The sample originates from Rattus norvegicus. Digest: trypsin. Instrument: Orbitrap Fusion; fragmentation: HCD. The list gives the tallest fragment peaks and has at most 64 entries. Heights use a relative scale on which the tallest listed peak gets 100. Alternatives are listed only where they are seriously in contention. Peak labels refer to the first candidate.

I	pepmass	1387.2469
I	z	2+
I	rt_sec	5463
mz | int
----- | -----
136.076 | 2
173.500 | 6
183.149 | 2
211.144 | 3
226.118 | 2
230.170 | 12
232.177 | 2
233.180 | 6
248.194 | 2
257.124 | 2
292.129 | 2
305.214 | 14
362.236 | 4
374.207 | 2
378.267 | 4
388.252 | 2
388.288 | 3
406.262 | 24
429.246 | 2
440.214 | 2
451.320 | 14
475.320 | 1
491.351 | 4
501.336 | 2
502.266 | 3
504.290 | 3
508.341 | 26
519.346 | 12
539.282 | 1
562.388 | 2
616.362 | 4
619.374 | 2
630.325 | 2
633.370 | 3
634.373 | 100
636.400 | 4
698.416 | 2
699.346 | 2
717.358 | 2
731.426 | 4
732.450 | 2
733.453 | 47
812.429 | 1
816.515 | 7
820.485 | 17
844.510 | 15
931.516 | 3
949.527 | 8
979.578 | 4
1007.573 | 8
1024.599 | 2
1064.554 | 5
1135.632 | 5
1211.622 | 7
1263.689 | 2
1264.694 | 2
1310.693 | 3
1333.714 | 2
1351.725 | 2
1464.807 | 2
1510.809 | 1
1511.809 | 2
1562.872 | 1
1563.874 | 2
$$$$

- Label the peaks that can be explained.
  Y immonium (136.076); int(PL-CO) (183.149); int(PL) (211.144); int(PQ) (226.118); int(QQ) (257.124); int(YQ) (292.129); tag ion (305.214); int(PLY) (374.207); a1 (378.267); b1 (406.262); y1 (451.320); a2 (491.351); b2-H2O (501.336); int(PLYQ) (502.266); y2 (508.341); b2 (519.346); b3-H2O (616.362); y3-NH3 (619.374); int(PLYQQ) (630.325); b3 (634.373); y3 (636.400); int(PLYQQS) (717.358); b4 (731.426); y4 (733.453); a5 (816.515); y5 (820.485); b5 (844.510); y6-H2O (931.516); y6 (949.527); a6 (979.578); b6 (1007.573); y7 (1064.554); b7 (1135.632); y8 (1211.622); b8 (1263.689); b8 M+1 (1264.694); y9 (1310.693); y11 (1510.809); y11 M+1 (1511.809); b11 (1562.872); b11 M+1 (1563.874)

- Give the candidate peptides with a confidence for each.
  [TMTpro]-TLDPLYQQSLVFDESPQGK[TMTpro]
Confidence: 99%
Other possibilities: none

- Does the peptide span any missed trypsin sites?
  Missed sites: 0.

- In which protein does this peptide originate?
  Regulating synaptic membrane exocytosis protein 1 (Rims1, Q9JIR4), residues 1522 to 1540.

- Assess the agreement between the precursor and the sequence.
  Theoretical m/z 1387.2488; mass error -1.4 ppm.

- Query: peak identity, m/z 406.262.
  The peak at m/z 406.262 is assigned to b1, which represents the first residue (T), charge 1+.